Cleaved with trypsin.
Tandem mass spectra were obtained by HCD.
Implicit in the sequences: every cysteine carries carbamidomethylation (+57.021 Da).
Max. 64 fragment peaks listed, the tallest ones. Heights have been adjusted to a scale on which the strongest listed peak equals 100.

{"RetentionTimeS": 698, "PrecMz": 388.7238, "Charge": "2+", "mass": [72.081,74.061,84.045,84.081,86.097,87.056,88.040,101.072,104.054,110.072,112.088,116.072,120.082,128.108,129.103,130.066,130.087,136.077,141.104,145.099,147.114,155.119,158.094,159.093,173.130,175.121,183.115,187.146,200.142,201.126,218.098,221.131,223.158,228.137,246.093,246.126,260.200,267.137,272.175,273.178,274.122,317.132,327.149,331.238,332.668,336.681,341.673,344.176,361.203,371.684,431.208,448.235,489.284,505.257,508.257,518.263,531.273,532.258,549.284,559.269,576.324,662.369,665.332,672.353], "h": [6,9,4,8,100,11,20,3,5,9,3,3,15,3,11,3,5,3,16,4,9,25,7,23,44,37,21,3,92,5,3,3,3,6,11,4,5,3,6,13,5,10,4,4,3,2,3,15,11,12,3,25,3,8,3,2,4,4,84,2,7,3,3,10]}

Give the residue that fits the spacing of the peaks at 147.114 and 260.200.
It works out to 113.086, which fits leucine or isoleucine (L/I) (residue mass 113.084).

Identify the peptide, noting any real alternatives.
SINMALK 0.95

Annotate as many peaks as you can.
86.097: imm L/I | 173.130: a2 | 183.115: b2-H2O | 87.056: imm N | 129.103: y1-H2O | 317.132: internal NMA | 147.114: y1 | 84.081: imm K-NH3 | 576.324: y5 | 260.200: y2 | 104.054: imm M | 201.126: b2 | 130.087: y1-NH3 | 331.238: y3

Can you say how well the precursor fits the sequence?
The expected m/z is 388.7204, making the error +8.8 ppm.

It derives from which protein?
Trehalose-phosphatase (TPS2, P31688), residues 502 to 508.

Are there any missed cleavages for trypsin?
Count: 0.

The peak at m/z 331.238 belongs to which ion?
m/z 331.238: y3, the last 3 residues (ALK), charge 1+.